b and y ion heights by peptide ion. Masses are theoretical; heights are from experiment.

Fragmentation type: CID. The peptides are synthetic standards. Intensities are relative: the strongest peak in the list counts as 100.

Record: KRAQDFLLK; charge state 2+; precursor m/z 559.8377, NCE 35
242.6532   5 = b4(2+),
260.1969   17 = y2,
285.2033   4 = b2,
300.1666   1 = b5(2+),
356.2405   5 = b3,
373.2809   6 = y3,
382.2211   1 = y6(2+),
417.7396   1 = y7(2+),
430.2429   22 = b7(2+),
484.2990   6 = b4,
486.7849   29 = b8(2+),
495.7902   19 = y8(2+),
520.3494   87 = y4,
599.3260   100 = b5,
635.3763   2 = y5,
746.3944   12 = b6,
763.4349   2 = y6,
834.4720   9 = y7,
859.4785   48 = b7,
972.5625   59 = b8,
990.5731   10 = y8

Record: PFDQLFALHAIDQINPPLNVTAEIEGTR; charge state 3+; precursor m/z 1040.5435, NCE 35
333.1881   2 = y3,
360.1554   2 = b3,
462.2307   2 = y4,
575.3148   3 = y5,
601.2980   2 = b5,
650.3488   3 = y12(2+),
684.8510   4 = b12(2+),
698.8752   100 = y13(2+),
704.3574   3 = y6,
748.3665   7 = b6,
755.8966   10 = y14(2+),
775.3945   4 = y7,
805.4223   13 = b14(2+),
819.4036   1 = b7,
862.4437   36 = b15(2+),
876.4421   14 = y8,
910.9702   8 = b16(2+),
932.4876   2 = b8,
933.9814   2 = y17(2+),
975.5106   5 = y9,
990.5234   1 = y18(2+),
1016.0386   4 = b18(2+),
1026.0420   4 = y19(2+),
1069.5465   2 = b9,
1073.0601   3 = b19(2+),
1089.5535   8 = y10,
1094.5715   5 = y20(2+),
1122.5942   6 = b20(2+),
1140.5836   2 = b10,
1173.1180   2 = b21(2+),
1186.6321   4 = y22(2+),
1202.6376   2 = y11,
1208.6366   3 = b22(2+),
1253.6677   5 = b11,
1260.1663   2 = y23(2+),
1273.1580   4 = b23(2+),
1299.6903   14 = y12,
1329.7000   1 = b24(2+),
1368.6947   3 = b12,
1380.7375   1 = y25(2+),
1394.2212   3 = b25(2+),
1396.7430   46 = y13,
1422.7319   1 = b26(2+),
1496.7533   2 = b13,
1510.7860   15 = y14,
1511.7853   9 = y27(2+),
1609.8373   11 = b14,
1623.8701   1 = y15,
1723.8802   24 = b15,
1866.9556   1 = y17

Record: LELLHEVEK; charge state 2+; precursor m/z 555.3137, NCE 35
243.1339   61 = b2,
252.6368   2 = y4(2+),
276.1554   5 = y2,
303.6841   2 = b5(2+),
321.1663   13 = y5(2+),
356.2180   45 = b3,
368.2054   1 = b6(2+),
375.2238   12 = y3,
377.7083   6 = y6(2+),
417.7396   3 = b7(2+),
434.2504   100 = y7(2+),
469.3021   10 = b4,
482.2609   7 = b8(2+),
498.7717   51 = y8(2+),
504.2664   33 = y4,
606.3610   24 = b5,
641.3253   97 = y5,
735.4036   16 = b6,
754.4094   70 = y6,
834.4720   16 = b7,
867.4935   88 = y7,
963.5146   28 = b8,
996.5360   5 = y8

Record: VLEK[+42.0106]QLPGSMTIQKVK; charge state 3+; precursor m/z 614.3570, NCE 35
213.1598   5 = b2,
342.2024   1 = b3,
502.3347   2 = y4,
512.3079   4 = b4,
544.8102   19 = y10(2+),
601.3523   12 = y11(2+),
640.3665   3 = b5,
665.3816   20 = y12(2+),
716.4665   2 = y6,
750.4343   28 = y13(2+),
753.4505   3 = b6,
814.9556   100 = y14(2+),
847.5070   3 = y7,
871.4977   8 = y15(2+),
1088.6133   4 = y10

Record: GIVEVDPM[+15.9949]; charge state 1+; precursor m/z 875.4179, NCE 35
263.1060   96 = y2,
270.1812   4 = b3,
378.1329   69 = y3,
399.2238   20 = b4,
477.2014   26 = y4,
498.2922   40 = b5,
606.2440   17 = y5,
613.3192   100 = b6,
705.3124   25 = y6,
710.3719   15 = b7

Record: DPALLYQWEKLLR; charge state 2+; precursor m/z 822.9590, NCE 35
284.1241   5 = b3,
397.2082   5 = b4,
401.2871   2 = y3,
510.2922   6 = b5,
529.3820   6 = y4,
568.3166   1 = y8(2+),
624.8586   4 = y9(2+),
658.4246   4 = y5,
673.3555   4 = b6,
681.4006   8 = y10(2+),
716.9192   5 = y11(2+),
765.4456   100 = y12(2+),
801.4141   3 = b7,
844.5040   8 = y6,
972.5625   9 = y7,
987.4935   2 = b8,
1116.5360   3 = b9,
1135.6259   22 = y8,
1248.7100   12 = y9,
1357.7151   2 = b11,
1361.7939   3 = y10,
1470.7991   4 = b12

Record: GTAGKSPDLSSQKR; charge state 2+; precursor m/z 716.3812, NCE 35
287.1350   4 = b4,
303.2139   1 = y2,
415.2299   12 = b5,
431.2725   2 = y3,
465.7538   11 = y8(2+),
502.2620   24 = b6,
509.2698   3 = y9(2+),
518.3045   5 = y4,
573.3173   8 = y10(2+),
599.3148   2 = b7,
601.8280   17 = y11(2+),
605.3365   9 = y5,
637.3466   12 = y12(2+),
687.8704   2 = y13(2+),
718.4206   2 = y6,
827.4258   4 = b9,
833.4476   4 = y7,
914.4578   2 = b10,
930.5003   100 = y8,
1017.5323   96 = y9,
1129.5483   2 = b12,
1145.6273   3 = y10,
1202.6488   4 = y11,
1257.6433   11 = b13,
1273.6859   1 = y12

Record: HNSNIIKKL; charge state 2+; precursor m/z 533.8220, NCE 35
252.1091   15 = b2,
260.1969   34 = y2,
339.1411   2 = b3,
388.2918   16 = y3,
404.2272   2 = b7(2+),
453.1841   3 = b4,
465.2926   11 = y8(2+),
468.2747   100 = b8(2+),
501.3759   23 = y4,
566.2681   19 = b5,
679.3522   46 = b6,
728.5029   2 = y6,
807.4471   49 = b7,
815.5349   13 = y7,
929.5778   15 = y8,
935.5421   1 = b8